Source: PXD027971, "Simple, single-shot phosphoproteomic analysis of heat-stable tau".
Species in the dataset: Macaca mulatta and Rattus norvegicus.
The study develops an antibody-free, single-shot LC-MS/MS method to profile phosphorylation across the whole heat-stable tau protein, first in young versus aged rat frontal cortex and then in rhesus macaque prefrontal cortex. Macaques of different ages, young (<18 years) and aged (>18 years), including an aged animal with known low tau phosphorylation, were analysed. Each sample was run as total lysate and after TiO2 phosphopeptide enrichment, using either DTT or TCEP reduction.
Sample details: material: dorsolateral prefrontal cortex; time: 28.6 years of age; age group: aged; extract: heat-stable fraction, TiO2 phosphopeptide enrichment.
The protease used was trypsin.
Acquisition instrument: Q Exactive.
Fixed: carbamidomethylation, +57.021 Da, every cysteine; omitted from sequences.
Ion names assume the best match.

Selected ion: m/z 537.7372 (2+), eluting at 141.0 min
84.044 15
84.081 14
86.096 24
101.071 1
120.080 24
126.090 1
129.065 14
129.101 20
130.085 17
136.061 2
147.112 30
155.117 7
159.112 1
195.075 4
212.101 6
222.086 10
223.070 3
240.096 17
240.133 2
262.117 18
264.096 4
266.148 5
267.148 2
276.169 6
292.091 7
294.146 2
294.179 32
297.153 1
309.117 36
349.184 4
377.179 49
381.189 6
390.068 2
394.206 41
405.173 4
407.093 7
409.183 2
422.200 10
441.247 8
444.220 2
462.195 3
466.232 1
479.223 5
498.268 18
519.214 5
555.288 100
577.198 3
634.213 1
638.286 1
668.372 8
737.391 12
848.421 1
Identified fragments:
147.112 → y(1)
294.179 → y(2)
441.247 → y(3)
498.268 → y(4)
555.288 → y(5)
668.372 → y(6)
240.096 → b(2)
407.093 → b(3)
577.198 → b(5)
634.213 → b(6)
129.101 → y(1)-H2O
130.085 → y(1)-NH3
276.169 → y(2)-H2O
737.391 → y(7)-H3PO4
409.183 → y(7)-H2O++
222.086 → b(2)-H2O
223.070 → b(2)-NH3
309.117 → b(3)-H3PO4
390.068 → b(3)-NH3
422.200 → b(4)-H3PO4
479.223 → b(5)-H3PO4
84.044 → a(1)
212.101 → a(2)
262.117 → internal GGF
84.081 → imm. K-NH3
86.096 → imm. L/I
101.071 → imm. Q
120.080 → imm. F
Top candidate: (-17.03)-QQS(+79.97)LGGFFK
P(correct): 0.99
Alternatives: nothing close
Chemical formula: C47H68N11O16P | Precursor mass error: +1.4 ppm | Share of listed intensity explained: 73% | Cleavages seen: 7 of 8 | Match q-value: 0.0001